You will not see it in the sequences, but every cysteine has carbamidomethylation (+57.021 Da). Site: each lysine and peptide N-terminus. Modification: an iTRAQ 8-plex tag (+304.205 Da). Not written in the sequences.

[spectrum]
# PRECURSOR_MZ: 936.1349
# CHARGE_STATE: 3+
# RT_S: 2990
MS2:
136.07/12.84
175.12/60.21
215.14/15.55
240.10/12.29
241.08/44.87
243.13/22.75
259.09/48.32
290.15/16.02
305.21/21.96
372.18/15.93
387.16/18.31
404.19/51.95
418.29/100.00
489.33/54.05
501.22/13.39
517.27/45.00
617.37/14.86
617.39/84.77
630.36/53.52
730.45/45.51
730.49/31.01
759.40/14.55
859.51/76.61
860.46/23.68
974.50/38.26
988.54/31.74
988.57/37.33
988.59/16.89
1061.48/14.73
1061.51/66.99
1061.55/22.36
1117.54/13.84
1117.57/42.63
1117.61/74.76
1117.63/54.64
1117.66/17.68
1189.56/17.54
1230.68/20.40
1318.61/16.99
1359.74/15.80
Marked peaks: {"y1 +R": 175.12, "y2 +D": 290.15, "y3 +N": 404.19, "y4 +L": 517.27, "y5 +L": 630.36, "y6 +E": 759.40, "y7 +T": 860.46, "y8 +N": 974.50, "y9 +S": 1061.51, "y10 +Q": 1189.56, "y11 +E": 1318.61, "b1 +I": 418.29, "b2 +A": 489.33, "b3 +Q": 617.39, "b4 +L": 730.49, "b5 +E": 859.51, "b6 +E": 988.57, "b7 +E": 1117.61, "b8 +L": 1230.68, "b9 +E": 1359.74, "y3-17": 387.16, "int(LE-28)": 215.14, "int(EE-18)": 241.08, "int(LE)": 243.13, "int(EE)": 259.09, "int(LEE)": 372.18, "int(LEEE)": 501.22, "intact tag": 305.21}
Best match: IAQLEEELEEEQSNTELLNDR [0.99]
Modified residues: only the fixed ones
Molecular formula: C110[13C]7H192N31[15N]O47
Calculated monoisotopic mass: 2805.3823 Da
Error: +0.2 ppm
Cleavages seen: 20 of 20
Protein match: Myosin heavy chain 10 (MYH10, A0ABI7Z1Y0)
Position in protein: 1759-1779
Neutral mass: 2805.383 Da
Order not fixed by the main ion series: none

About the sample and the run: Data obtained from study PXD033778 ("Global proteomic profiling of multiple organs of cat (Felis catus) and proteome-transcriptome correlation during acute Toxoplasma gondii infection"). The biological material was derived from Felis catus. Conditions of this sample: time: 7 days post-infection. The protease here was trypsin. Note that the instrument was TripleTOF 5600.